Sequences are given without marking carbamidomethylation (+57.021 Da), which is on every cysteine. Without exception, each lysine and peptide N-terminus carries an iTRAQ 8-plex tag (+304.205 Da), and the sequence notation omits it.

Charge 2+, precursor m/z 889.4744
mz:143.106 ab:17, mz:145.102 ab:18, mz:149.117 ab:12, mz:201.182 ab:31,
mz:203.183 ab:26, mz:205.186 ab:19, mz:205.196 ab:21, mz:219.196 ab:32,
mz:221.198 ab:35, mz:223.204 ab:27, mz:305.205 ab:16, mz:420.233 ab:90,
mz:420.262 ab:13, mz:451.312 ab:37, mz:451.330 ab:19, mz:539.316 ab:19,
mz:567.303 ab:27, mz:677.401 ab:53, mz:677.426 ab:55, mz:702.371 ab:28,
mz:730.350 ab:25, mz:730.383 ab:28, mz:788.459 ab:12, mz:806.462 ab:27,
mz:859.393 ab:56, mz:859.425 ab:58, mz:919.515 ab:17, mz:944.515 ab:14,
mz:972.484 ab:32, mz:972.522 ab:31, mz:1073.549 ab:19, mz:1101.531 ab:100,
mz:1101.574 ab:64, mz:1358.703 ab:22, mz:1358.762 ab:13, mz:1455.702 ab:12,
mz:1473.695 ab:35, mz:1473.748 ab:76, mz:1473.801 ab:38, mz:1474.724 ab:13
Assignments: y1 +K (451.31), y3 +PE (677.40), y4 +E (806.46), y5 +L (919.52), y8 +FYE (1358.70), b1 +D (420.23), b2 +F (567.30), b3 +Y (730.38), b4 +E (859.43), b5 +L (972.48), b6 +E (1101.53), y4-18 (788.46), a2 (539.32), a3 (702.37)
Best match: DFYELEPEK (high)
Modified residues: only the fixed ones
Chemical formula: C68[13C]14H124N16[15N]2O25
Calculated mass: 1776.9395 Da
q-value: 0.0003
Source protein: Alpha-1,4 glucan phosphorylase (PYGL, A0ABI7VWS2)
Location: 501-509
Protein's organism: Felis catus

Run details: Sample species: Felis catus. Experimental condition: time: 7 days post-infection. The enzyme used for digestion was trypsin. For these measurements the instrument was TripleTOF 5600.